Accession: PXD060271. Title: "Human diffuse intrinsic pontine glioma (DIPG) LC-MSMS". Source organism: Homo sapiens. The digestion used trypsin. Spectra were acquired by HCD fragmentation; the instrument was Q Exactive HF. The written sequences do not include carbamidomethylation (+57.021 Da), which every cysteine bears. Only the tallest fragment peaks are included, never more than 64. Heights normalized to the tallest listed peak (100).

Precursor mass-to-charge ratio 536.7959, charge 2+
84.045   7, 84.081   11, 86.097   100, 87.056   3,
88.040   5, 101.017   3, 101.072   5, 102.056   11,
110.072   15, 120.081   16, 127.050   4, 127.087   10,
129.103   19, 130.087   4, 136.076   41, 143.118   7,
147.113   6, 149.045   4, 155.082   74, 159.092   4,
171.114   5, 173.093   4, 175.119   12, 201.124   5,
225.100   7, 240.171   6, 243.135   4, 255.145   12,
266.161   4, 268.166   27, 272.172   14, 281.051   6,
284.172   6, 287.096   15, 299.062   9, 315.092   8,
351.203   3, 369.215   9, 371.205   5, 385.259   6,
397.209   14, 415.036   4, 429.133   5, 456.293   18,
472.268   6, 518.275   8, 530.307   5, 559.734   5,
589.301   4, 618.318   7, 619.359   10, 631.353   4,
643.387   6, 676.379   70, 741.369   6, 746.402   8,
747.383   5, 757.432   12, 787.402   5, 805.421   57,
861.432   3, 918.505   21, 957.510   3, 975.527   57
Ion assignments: 175.119: y1 +R | 272.172: y2 +P | 385.259: y3 +L | 456.293: y4 +A | 619.359: y5 +Y | 676.379: y6 +G | 805.421: y7 +E | 918.505: y8 +L | 975.527: y9 +G | 155.082: b2 +PG | 268.166: b3 +L | 397.209: b4 +E | 255.145: y2-NH3 | 957.510: y9-H2O | 127.087: a2 | 240.171: a3 | 369.215: a4 | 143.118: internal GL-CO | 171.114: internal GL | 243.135: internal LE | 84.045: imm E-H2O | 86.097: imm L/I | 102.056: imm E | 136.076: imm Y
Putative peptide: PGLEGYALPR [almost certain]
Modified residues: none
Share of listed intensity explained: 69%
Backbone bonds with an ion: 9 of 9
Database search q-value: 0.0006
From protein: DNA replication licensing factor MCM5 (MCM5, P33992)
Protein positions: 186-195
Protein's organism: Homo sapiens
Measured neutral mass: 1071.577 Da